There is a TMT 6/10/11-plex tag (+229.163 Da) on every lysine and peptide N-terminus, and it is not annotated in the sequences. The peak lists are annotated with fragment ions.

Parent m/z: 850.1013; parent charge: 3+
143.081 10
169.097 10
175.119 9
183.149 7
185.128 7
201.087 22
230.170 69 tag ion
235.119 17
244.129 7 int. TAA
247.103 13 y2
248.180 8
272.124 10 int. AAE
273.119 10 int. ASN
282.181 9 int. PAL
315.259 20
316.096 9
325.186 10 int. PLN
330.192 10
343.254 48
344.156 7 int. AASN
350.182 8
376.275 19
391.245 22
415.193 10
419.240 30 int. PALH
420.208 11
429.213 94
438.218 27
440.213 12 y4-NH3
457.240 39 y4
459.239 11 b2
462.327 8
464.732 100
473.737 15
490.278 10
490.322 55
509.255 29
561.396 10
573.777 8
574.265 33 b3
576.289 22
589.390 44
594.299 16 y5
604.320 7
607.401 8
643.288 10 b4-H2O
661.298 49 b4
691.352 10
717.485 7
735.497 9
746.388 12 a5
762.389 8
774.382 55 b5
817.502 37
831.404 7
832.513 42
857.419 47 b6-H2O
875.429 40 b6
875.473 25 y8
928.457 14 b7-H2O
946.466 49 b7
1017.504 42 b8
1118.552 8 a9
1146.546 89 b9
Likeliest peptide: NDDSLTAAEIAASNAPALHPLNN (confidence 99%)
PTMs: only the fixed ones | Molecular formula: C105[13C]4H175N30[15N]O39 | Precursor mass error: +2.1 ppm | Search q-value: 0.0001 | Observed mass: 2547.282 Da

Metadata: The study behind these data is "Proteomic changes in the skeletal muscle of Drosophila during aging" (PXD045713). Organism: Drosophila melanogaster. Experimental condition: run type: fraction series; strain: w1118; material: thorax (skeletal muscle), male; mixed conditions: age 1 week and 8 weeks; fraction: 6. Proteins were digested with trypsin. Instrument: Orbitrap Fusion; fragmentation: HCD.